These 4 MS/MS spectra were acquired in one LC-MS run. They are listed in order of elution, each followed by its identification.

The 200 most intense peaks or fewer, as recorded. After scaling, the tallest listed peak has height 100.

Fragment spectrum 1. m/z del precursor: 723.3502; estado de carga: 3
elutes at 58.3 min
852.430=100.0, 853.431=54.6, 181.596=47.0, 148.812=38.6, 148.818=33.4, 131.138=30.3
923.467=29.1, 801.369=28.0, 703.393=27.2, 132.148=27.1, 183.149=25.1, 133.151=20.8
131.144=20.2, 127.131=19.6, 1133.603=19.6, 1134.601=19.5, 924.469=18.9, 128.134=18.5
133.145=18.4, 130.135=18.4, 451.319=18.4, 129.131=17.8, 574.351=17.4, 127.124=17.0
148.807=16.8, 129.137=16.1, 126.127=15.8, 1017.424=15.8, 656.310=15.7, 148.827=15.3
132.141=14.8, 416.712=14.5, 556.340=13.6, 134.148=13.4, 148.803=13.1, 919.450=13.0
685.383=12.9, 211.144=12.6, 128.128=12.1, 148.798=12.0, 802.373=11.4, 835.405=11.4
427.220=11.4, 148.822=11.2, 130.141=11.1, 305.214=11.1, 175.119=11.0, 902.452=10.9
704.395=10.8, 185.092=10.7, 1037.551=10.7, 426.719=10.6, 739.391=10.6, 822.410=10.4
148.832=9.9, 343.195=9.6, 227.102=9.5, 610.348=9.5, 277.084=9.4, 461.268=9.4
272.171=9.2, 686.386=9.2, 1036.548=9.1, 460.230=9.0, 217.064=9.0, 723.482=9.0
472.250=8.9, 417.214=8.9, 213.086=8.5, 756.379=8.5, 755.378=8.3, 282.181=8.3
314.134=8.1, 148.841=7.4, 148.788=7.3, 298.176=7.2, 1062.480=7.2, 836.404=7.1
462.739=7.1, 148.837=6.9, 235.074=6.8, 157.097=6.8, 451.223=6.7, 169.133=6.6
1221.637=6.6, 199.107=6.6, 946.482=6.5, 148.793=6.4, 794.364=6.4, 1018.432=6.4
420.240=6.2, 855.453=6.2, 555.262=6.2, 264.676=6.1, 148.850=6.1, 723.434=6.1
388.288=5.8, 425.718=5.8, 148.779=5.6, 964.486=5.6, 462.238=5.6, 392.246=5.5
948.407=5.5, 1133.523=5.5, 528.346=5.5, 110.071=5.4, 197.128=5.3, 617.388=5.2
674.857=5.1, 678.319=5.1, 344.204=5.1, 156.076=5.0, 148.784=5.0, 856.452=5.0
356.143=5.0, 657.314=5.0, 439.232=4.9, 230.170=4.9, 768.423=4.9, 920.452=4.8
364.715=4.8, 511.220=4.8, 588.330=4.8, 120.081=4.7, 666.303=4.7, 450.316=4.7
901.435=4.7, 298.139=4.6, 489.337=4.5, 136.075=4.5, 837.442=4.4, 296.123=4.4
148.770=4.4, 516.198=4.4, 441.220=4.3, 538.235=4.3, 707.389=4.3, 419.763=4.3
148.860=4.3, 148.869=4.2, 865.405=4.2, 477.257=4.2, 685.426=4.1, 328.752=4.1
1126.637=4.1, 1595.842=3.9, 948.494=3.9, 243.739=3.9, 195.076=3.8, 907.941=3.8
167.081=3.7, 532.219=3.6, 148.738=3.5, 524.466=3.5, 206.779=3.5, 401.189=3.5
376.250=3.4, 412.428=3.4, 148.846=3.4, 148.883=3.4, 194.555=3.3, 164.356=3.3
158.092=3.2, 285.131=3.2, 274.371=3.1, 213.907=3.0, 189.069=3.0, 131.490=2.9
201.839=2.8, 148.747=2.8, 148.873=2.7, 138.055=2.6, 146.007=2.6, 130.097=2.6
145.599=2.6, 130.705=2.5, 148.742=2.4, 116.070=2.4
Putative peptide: (tmtpro)-SS(ph)LEM(ox)SPLAPVTNHER
Confidence: 95%
Could also be: none
Annotation: Imm-H 110.07; tag reporter 126.13; tag reporter 127.12; tag reporter 127.13; tag reporter 128.13; tag reporter 128.13; tag reporter 129.13; tag reporter 129.14; tag reporter 130.14; tag reporter 130.14; tag reporter 131.14; tag reporter 131.14; tag reporter 132.14; tag reporter 132.15; tag reporter 133.15; tag reporter 133.15; tag reporter 134.15; y1-NH3 158.09; y1 175.12; int(PLA) 282.18; int(SPL) 298.18; tag ion 305.21; b1 392.25; y7(2+) 426.72; y7(2+) 13C 427.22; y3 441.22; b2-H3PO4 461.27; y8(2+) 462.24; y4-NH3 538.24; y4 555.26; b3-H3PO4 574.35; y5 656.31; y5 13C 657.31; int(PVTNHE) 678.32; b4-H3PO4 703.39; b4-H3PO4 13C 704.40; y6 755.38; b4 801.37; b4 13C 802.37; y7-NH3 835.41; y7-NH3 13C 836.40; y7 852.43; y7 13C 853.43; y8 923.47; y8 13C 924.47; b5 948.41; b6-H2O 1017.42; b6-H2O 13C 1018.43; y9 1036.55; y9 13C 1037.55; y10 1133.60; y10 13C 1134.60

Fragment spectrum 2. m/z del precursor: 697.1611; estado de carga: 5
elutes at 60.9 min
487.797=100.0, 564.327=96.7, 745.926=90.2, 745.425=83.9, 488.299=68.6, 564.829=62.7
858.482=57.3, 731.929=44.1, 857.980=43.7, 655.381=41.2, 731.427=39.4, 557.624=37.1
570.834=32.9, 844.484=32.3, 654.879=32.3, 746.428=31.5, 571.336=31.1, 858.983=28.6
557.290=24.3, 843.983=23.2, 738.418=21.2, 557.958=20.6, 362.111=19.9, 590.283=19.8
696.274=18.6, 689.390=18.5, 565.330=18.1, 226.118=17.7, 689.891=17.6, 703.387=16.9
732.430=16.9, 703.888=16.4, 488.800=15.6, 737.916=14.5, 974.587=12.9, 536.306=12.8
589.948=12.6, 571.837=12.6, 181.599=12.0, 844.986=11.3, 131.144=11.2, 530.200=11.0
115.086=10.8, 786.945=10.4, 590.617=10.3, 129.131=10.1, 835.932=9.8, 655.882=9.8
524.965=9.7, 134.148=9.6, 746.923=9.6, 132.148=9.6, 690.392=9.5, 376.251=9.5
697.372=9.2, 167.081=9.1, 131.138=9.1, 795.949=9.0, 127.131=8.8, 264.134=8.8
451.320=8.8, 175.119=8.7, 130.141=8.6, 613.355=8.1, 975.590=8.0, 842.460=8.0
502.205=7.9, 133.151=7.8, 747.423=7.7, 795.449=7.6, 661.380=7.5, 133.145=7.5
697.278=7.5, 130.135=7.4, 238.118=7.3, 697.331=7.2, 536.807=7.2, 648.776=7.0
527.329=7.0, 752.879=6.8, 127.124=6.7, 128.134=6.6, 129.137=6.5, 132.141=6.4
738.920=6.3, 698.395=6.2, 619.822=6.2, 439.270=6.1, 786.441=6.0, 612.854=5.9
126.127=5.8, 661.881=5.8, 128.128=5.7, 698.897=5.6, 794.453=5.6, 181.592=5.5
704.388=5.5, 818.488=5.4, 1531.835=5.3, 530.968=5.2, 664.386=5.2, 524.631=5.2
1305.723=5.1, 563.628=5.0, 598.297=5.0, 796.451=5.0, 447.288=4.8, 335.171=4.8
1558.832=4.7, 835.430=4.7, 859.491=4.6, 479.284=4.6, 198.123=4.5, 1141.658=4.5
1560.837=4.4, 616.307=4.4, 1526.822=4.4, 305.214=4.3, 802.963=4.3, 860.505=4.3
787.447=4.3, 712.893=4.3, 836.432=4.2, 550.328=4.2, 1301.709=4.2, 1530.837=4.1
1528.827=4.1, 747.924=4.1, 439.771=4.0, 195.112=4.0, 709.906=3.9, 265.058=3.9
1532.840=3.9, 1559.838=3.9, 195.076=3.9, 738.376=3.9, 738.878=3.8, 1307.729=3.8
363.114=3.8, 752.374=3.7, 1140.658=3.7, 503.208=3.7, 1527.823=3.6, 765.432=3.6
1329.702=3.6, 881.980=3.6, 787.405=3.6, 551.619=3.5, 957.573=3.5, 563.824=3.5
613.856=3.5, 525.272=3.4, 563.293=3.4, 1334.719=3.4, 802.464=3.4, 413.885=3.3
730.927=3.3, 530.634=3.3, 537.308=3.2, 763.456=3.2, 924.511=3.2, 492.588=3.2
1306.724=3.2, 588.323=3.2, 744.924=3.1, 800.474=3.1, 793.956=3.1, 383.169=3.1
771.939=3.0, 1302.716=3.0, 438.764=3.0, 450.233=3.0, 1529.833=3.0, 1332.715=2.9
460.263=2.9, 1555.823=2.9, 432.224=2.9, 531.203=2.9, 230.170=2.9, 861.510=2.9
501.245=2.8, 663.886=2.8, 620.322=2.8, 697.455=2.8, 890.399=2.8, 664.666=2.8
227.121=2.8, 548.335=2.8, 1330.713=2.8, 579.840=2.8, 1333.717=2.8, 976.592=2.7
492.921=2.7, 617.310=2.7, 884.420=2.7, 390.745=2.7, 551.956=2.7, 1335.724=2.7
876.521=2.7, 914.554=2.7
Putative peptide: (tmtpro)-AATATRPPGPPPAPQPPS(ph)PAPS(ph)PPPRPALAR
Confidence: 99%
Could also be: none
Annotation: tag reporter 126.13; tag reporter 127.12; tag reporter 127.13; tag reporter 128.13; tag reporter 128.13; tag reporter 129.13; tag reporter 129.14; tag reporter 130.14; tag reporter 130.14; tag reporter 131.14; tag reporter 131.14; tag reporter 132.14; tag reporter 132.15; tag reporter 133.15; tag reporter 133.15; tag reporter 134.15; y1 175.12; tag ion 305.21; int(PPS(ph)) 362.11; int(PPS(ph)) 13C 363.11; b1 376.25; y7(2+) 390.75; b6(2+) 438.76; y8(2+) 439.27; y8(2+) 13C 439.77; b2 447.29; y9-NH3(2+) 479.28; y9(2+) 487.80; y9(2+) 13C 488.30; y9(2+) 13C2 488.80; y5 527.33; int(PPS(ph)PA) 530.20; int(PPS(ph)PA) 13C 531.20; b3 548.34; b9(2+) 564.33; b9(2+) 13C 564.83; b9(2+) 13C2 565.33; y11-H3PO4(2+) 570.83; y11-H3PO4(2+) 13C 571.34; y11-H3PO4(2+) 13C2 571.84; y16(3+) 589.95; y16(3+) 13C 590.28; y16(3+) 13C2 590.62; b10(2+) 612.85; b10(2+) 13C 613.36; b10(2+) 13C2 613.86; y11(2+) 619.82; y11(2+) 13C 620.32; y13-H3PO4(2+) 654.88; y13-H3PO4(2+) 13C 655.38; y13-H3PO4(2+) 13C2 655.88; b11(2+) 661.38; b11(2+) 13C 661.88; b12(2+) 709.91; y14-H3PO4(2+) 738.38; y14-H3PO4(2+) 13C 738.88; b13(2+) 745.43; b13(2+) 13C 745.93; b13(2+) 13C2 746.43; b13(2+) 13C3 746.92; y7-NH3 763.46; b14(2+) 793.96; b14(2+) 13C 794.45; y16-H3PO4(2+) 835.43; b15(2+) 857.98; b15(2+) 13C 858.48; b15(2+) 13C2 858.98; b15(2+) 13C3 859.49; y8-NH3 860.51; y8-NH3 13C 861.51; b6 876.52; y16(2+) 884.42; y9 974.59; y9 13C 975.59; y9 13C2 976.59; y11-H3PO4 1140.66; y11-H3PO4 13C 1141.66

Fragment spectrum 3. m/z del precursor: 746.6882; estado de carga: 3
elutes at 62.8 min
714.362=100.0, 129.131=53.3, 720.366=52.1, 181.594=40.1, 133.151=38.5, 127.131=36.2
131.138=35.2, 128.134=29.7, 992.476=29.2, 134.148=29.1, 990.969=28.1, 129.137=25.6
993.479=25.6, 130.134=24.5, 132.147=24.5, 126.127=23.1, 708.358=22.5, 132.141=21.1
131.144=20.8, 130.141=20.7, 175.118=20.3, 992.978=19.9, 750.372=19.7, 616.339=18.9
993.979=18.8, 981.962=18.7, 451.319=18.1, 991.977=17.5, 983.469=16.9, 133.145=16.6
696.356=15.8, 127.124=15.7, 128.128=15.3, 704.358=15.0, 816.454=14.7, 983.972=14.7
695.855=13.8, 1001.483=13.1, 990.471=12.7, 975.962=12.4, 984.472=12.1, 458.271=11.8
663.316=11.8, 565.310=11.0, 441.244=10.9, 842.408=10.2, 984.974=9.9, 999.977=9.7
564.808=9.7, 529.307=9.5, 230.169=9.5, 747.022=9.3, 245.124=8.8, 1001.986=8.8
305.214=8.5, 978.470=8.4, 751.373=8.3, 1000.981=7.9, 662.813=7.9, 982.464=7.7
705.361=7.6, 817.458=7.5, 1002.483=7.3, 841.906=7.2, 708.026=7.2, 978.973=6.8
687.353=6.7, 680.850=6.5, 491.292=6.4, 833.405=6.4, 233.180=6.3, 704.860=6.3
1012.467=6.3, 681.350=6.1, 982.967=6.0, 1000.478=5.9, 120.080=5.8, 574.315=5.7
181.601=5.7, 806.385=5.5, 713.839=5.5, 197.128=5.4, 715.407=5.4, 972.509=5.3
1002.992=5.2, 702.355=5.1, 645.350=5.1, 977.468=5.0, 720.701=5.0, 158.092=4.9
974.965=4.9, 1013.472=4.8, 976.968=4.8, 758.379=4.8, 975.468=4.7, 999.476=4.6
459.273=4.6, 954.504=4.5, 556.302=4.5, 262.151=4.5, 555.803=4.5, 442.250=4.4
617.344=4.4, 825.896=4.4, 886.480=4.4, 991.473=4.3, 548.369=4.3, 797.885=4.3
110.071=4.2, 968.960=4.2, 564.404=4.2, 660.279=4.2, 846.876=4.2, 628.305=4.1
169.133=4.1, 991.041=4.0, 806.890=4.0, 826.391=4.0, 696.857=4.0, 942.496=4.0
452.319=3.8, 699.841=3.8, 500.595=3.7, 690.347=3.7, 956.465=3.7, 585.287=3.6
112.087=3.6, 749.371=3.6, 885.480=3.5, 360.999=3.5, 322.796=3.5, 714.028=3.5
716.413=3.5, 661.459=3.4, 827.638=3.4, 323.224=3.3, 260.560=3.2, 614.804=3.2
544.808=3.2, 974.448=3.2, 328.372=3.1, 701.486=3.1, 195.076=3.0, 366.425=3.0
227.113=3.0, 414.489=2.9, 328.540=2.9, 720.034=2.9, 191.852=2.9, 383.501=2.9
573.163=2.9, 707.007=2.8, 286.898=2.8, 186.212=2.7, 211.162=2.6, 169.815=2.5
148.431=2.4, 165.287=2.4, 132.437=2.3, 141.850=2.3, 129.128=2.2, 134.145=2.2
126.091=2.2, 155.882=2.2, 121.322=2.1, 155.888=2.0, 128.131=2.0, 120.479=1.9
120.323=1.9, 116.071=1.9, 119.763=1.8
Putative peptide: (tmtpro)-WGSDFDRSS(ph)TVSAPVSR
Confidence: 90%
Could also be: (tmtpro)-WGSDFDRS(ph)STVSAPVSR, probability 10%
The site of the modification is ambiguous.
Annotation, assuming the first: Imm-R-NH3 112.09; Imm-F 120.08; tag reporter 126.13; tag reporter 127.12; tag reporter 127.13; tag reporter 128.13; tag reporter 128.13; tag reporter 128.13; tag reporter 129.13; tag reporter 129.13; tag reporter 129.14; tag reporter 130.13; tag reporter 130.14; tag reporter 131.14; tag reporter 131.14; tag reporter 132.14; tag reporter 132.15; tag reporter 133.15; tag reporter 133.15; tag reporter 134.15; tag reporter 134.15; y1-NH3 158.09; y1 175.12; y2-NH3 245.12; y2 262.15; tag ion 305.21; y4-NH3 441.24; y4-NH3 13C 442.25; y4 458.27; y4 13C 459.27; b1 491.29; y5 529.31; y11-H3PO4(2+) 564.81; y11-H3PO4(2+) 13C 565.31; y6 616.34; y6 13C 617.34; b8(2+) 628.31; b9-H3PO4(2+) 662.81; b9-H3PO4(2+) 13C 663.32; y13-H3PO4(2+) 695.86; y13-H3PO4(2+) 13C 696.36; y13-H3PO4(2+) 13C2 696.86; p-H3PO4(3+) 714.03; y7 715.41; y7 13C 716.41; b4 750.37; b4 13C 751.37; b12-H3PO4(2+) 806.39; b12-H3PO4(2+) 13C 806.89; y8 816.45; y8 13C 817.46; b13-H3PO4(2+) 841.91; b13-H3PO4(2+) 13C 842.41; y9-H3PO4 885.48; y10-H3PO4 972.51; a6 984.47; b6 1012.47; b6 13C 1013.47

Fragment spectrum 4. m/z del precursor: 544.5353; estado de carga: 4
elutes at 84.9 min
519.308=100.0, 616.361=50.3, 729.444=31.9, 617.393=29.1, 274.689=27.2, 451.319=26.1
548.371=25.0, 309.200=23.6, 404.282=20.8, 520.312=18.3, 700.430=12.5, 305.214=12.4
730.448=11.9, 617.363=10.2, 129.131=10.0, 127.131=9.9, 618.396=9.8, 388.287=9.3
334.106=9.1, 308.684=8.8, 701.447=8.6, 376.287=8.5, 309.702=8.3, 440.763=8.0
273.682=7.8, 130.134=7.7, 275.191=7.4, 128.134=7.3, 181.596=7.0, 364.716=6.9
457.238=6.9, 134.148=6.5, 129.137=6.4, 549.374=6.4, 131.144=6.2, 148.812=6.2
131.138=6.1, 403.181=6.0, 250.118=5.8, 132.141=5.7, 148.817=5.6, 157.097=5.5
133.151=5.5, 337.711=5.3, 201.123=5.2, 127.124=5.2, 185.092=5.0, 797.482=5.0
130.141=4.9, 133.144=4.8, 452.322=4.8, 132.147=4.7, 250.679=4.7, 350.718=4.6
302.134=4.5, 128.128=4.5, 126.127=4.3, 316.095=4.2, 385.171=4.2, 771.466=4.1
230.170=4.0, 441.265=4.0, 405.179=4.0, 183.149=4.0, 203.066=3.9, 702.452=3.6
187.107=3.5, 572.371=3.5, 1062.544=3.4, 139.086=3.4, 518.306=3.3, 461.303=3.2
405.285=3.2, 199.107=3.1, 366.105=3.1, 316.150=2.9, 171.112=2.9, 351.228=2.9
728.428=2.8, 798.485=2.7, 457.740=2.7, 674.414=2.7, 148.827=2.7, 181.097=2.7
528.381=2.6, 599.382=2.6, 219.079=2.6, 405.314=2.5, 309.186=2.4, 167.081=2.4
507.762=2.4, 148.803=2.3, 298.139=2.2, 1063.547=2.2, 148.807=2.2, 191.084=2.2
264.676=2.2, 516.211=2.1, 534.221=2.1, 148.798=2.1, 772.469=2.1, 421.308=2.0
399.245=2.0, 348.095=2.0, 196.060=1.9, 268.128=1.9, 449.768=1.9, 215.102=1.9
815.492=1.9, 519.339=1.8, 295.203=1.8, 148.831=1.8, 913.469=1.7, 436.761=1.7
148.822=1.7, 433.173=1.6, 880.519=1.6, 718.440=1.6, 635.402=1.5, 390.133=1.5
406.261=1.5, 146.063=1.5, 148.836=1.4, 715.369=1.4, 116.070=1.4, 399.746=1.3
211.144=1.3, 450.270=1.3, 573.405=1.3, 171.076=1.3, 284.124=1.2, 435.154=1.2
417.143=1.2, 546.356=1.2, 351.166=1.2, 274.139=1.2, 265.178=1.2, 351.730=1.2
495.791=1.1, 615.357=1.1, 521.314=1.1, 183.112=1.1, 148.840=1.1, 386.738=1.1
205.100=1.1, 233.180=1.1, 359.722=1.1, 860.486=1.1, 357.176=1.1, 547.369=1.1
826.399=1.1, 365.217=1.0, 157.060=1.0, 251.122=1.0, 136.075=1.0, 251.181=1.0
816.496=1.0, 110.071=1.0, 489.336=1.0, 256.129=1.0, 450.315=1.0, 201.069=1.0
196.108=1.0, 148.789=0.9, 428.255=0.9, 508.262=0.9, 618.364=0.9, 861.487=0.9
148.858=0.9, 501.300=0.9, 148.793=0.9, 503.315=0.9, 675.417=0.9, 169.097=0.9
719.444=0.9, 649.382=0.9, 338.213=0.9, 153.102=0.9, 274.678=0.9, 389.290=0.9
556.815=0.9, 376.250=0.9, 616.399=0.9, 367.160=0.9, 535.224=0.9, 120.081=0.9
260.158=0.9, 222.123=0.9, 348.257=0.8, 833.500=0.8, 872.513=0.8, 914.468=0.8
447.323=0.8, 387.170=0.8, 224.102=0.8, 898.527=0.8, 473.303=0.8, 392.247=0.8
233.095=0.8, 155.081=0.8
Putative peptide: (tmtpro)-VDPIMSDVTPTS(ph)PK(tmtpro)
Confidence: 99%
Could also be: none
Annotation: tag reporter 126.13; tag reporter 127.12; tag reporter 127.13; tag reporter 128.13; tag reporter 128.13; tag reporter 129.13; tag reporter 129.14; tag reporter 130.13; tag reporter 130.14; tag reporter 131.14; tag reporter 131.14; tag reporter 132.14; tag reporter 132.15; tag reporter 133.14; tag reporter 133.15; tag reporter 134.15; int(TP-CO) 171.11; int(TP-H2O) 181.10; int(VT-H2O) 183.11; int(PI-CO) 183.15; int(DV-CO) 187.11; int(MS-CO) 191.08; int(TP) 199.11; int(MS-H2O) 201.07; int(VT) 201.12; int(SD) 203.07; int(PI) 211.14; int(DV) 215.10; int(MS) 219.08; y2(2+) 274.69; y2(2+) 13C 275.19; int(SDV-H2O) 284.12; int(DVT-H2O) 298.14; int(SDV) 302.13; tag ion 305.21; y3-H3PO4(2+) 309.20; y3-H3PO4(2+) 13C 309.70; int(MSD-H2O) 316.10; int(DVT) 316.15; int(MSD) 334.11; int(PTS(ph)-H2O) 348.10; y4-H3PO4(2+) 359.72; int(PTS(ph)) 366.11; a1 376.29; int(SDVT) 403.18; b1 404.28; b1 13C 405.29; int(MSDV) 433.17; y1 451.32; y1 13C 452.32; y5(2+) 457.24; y5(2+) 13C 457.74; b2-H2O 501.30; y6(2+) 507.76; y6(2+) 13C 508.26; b2 519.31; b2 13C 520.31; b2 13C2 521.31; y2 548.37; y2 13C 549.37; b3 616.36; b3 13C 617.36; y3-H3PO4 617.39; b3 13C2 618.36; y3-H3PO4 13C 618.40; a4 701.45; a4 13C 702.45; y3 715.37; y4-H3PO4 718.44; y4-H3PO4 13C 719.44; b4 729.44; b4 13C 730.45; y5-H3PO4 815.49; y5-H3PO4 13C 816.50; b5 860.49; b5 13C 861.49; y5 913.47; y5 13C 914.47; b7 1062.54; b7 13C 1063.55

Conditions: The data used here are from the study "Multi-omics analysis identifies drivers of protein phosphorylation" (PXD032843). Species: Mus musculus. The study asks which genetic factors drive protein phosphorylation across genetically diverse mice. Heart, kidney and liver from one male and one female mouse of each of 58 Collaborative Cross strains were profiled for proteins, phosphopeptides and transcripts. Phosphorylation QTL were mapped and mediation analysis identified kinases and other regulators. Each run is a TMT multiplex of many mice. Urea lysis, reduction/alkylation, Lys-C/trypsin digestion, TMT16plex (heart, kidney) or TMT11plex (liver) labelling with pooled reference channel, Fe-NTA phosphopeptide enrichment; nanoLC on Orbitrap Eclipse/Lumos, SPS-MS3, FAIMS. The sample: strain: Collaborative Cross strains (mixed in multiplex); material: heart; treatment: fasted 6 hours; extract: Fe-NTA phosphopeptide enrichment; multiplexed samples: male and female mice of 58 Collaborative Cross strains plus pooled reference. Peptides were generated by digestion with trypsin. Fragmentation used: HCD.